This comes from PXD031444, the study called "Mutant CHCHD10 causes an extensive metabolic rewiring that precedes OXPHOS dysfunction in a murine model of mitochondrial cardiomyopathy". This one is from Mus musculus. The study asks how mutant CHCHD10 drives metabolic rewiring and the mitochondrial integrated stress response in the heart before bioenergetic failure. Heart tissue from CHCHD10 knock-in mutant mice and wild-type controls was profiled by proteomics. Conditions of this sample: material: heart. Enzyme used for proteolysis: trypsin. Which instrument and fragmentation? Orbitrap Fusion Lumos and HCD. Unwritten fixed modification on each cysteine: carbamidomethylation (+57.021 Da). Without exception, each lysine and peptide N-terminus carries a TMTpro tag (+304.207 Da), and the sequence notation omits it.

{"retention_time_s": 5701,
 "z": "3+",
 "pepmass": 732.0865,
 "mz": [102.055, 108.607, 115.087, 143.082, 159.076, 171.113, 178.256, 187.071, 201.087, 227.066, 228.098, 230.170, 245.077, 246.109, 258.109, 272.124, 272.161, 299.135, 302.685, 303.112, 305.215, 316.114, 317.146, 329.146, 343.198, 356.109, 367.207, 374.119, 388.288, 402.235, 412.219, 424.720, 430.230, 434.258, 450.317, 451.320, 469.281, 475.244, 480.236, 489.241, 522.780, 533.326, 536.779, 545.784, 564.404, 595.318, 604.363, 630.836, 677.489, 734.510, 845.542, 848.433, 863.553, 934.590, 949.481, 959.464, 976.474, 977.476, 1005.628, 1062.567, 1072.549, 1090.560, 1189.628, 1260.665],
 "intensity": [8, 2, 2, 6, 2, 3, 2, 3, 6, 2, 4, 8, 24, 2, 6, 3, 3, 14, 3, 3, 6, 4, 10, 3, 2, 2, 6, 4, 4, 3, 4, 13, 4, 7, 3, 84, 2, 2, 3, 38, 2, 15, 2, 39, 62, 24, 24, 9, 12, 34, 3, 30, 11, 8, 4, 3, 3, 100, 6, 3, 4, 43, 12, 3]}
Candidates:
- EVAEDELVAAEGLLK (almost certain, 99%)
Molecular formula: C85[13C]14H166N18[15N]4O32
Monoisotopic mass: 2193.2390 Da
Mass error: -0.6 ppm
Backbone bonds with an ion: 13 of 14
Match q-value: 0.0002
Taxon: Mus musculus
Precursor neutral mass: 2193.238 Da
Identified fragments:
mz,ion
102.055,immonium E
115.087,internal AA-CO
143.082,internal AA
159.076,internal EG-CO
171.113,internal VA
187.071,internal EG
201.087,internal AE
227.066,internal ED-H2O
245.077,internal ED
258.109,internal AEG
272.124,internal AAE
305.215,tag ion
316.114,internal AED
329.146,internal AAEG
356.109,internal EDE-H2O
374.119,internal EDE
434.258,b1
451.320,y1
533.326,b2
564.404,y2
604.363,b3
677.489,y3
734.510,y4
845.542,y5-H2O
848.433,b5
863.553,y5
934.590,y6
949.481,a6
959.464,b6-H2O
977.476,b6
1005.628,y7
1062.567,a7
1072.549,b7-H2O
1090.560,b7
1189.628,b8
1260.665,b9